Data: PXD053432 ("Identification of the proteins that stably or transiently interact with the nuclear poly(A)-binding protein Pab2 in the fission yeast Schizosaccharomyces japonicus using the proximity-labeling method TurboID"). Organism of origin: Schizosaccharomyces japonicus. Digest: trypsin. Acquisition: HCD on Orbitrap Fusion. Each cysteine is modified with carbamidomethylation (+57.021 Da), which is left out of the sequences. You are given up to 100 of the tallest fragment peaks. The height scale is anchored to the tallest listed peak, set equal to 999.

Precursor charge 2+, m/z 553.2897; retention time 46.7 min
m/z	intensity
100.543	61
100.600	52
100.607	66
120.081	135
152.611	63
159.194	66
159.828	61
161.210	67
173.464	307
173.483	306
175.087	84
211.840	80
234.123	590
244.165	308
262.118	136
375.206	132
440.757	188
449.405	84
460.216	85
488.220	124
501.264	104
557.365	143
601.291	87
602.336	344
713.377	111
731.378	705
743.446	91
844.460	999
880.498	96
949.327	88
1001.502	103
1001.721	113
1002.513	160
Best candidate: NFLEMNLPK (prob. 99%)
Modified residues: none
Backbone bonds with an ion: 4 of 8
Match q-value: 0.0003
Precursor neutral mass: 1104.565 Da
Residues the ladder does not order: N1-F2, M5-L7, P8-K9
Marked peaks: {"imm(F)": 120.081, "a2": 234.123, "y2": 244.165, "b2": 262.118, "b3": 375.206, "internal-LEMN": 488.220, "y5": 602.336, "y6-18": 713.377, "y6": 731.378, "y7": 844.460}